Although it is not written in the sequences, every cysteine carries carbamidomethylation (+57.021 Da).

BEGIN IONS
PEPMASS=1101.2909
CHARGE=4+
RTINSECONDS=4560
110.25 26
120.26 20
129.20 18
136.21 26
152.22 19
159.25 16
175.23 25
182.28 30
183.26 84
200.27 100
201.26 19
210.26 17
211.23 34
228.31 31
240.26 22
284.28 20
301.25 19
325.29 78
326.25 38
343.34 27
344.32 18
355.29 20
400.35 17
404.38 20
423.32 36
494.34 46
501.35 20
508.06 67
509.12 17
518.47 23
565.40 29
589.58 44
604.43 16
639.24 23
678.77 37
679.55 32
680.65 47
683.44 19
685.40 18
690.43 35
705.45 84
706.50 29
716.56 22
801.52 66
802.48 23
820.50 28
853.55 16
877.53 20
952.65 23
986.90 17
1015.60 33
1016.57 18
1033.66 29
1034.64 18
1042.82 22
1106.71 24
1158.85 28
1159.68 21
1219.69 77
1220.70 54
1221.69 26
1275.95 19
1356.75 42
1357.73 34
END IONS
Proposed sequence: QVDPAALTVHYVTALGTDSFSQQMLDAWHGENVDTSLTQR
Certainty: 90%
Runners-up: nothing close
Modified residues: none
Molecular formula: C191H293N53O65S
Monoisotopic mass: 4401.0972 Da
Error: +8.5 ppm
Intensity explained: 47%
Bond coverage: 13 of 39
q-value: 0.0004
Protein match: 2-dehydro-3-deoxygluconokinase (kdgK, P37647)
Location: 40-79
Organism: Escherichia coli
Stretches of unproven order: Q1-V2, P4-D18, S19-F20, S21-W28, G30-E31, N32-V33, S36-L37
Peak identities:
| m/z | ion |
|---|---|
| 110.25 | imm. H |
| 120.26 | imm. F |
| 136.21 | imm. Y |
| 152.22 | y2^2 |
| 159.25 | imm. W |
| 175.23 | y1 |
| 200.27 | a2 |
| 210.26 | b2-H2O |
| 211.23 | b2-NH3 |
| 228.31 | b2 |
| 343.34 | b3 |
| 404.38 | y3 |
| 494.34 | b5-NH3 |
| 565.40 | b6-NH3 |
| 604.43 | y5 |
| 705.45 | y6 |
| 706.50 | y6 isotope |
| 820.50 | y7 |
| 877.53 | b9-H2O |
| 1015.60 | b10-NH3 or y9-H2O |
| 1033.66 | y9 |
| 1034.64 | y9 isotope |
| 1158.85 | y20^2 |
| 1219.69 | y11 |
| 1220.70 | y11 isotope |
| 1275.95 | y22^2 |
| 1356.75 | y12 |
| 1357.73 | y12 isotope |

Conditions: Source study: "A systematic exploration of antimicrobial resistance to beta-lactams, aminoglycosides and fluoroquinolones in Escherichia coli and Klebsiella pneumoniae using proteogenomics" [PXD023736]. organism=Escherichia coli. Sample conditions: material: cell pellet; medium: Mueller-Hinton II broth; time: overnight culture. Digestion: trypsin. Instrument and fragmentation method: Orbitrap Fusion Lumos, HCD. Fragment masses are of low resolution, good to about 0.5 m/z.